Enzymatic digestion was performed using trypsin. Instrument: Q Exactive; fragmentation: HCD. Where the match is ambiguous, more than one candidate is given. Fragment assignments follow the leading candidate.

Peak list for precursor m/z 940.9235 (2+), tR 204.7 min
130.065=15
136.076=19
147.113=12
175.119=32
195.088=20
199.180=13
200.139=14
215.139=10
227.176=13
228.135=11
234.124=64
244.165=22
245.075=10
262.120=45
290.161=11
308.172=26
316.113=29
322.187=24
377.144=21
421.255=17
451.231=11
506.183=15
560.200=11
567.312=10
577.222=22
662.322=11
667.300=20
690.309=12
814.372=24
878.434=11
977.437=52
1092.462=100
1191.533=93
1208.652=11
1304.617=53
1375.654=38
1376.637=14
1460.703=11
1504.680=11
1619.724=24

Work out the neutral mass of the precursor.
Evaluating 2 × (m/z − 1.00728) gives 1879.832 Da.

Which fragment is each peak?
y1 +R (175.119), y2 +F (322.187), y3 +E (451.231), y5 +SE (667.300), y6 +F (814.372), y7 +Y (977.437), y8 +D (1092.462), y9 +V (1191.533), y10 +L (1304.617), y11 +A (1375.654), y12 +E (1504.680), y13 +D (1619.724), b2 +NF (262.120), b3 +D (377.144), b4 +E (506.183), b5 +A (577.222), b6 +L (690.309), b5-17 (560.200), a2 (234.124), int DE (245.075), int DEA (316.113), imm(Y) (136.076)

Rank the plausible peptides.
NFDEALVDYFSEEFR
Estimated confidence: firm

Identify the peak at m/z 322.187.
The ion observed at m/z 322.187 is y2. It represents the last 2 residues (FR), charge 1+.

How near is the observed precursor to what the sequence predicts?
Theory gives m/z 940.9205; the error is then +3.2 ppm.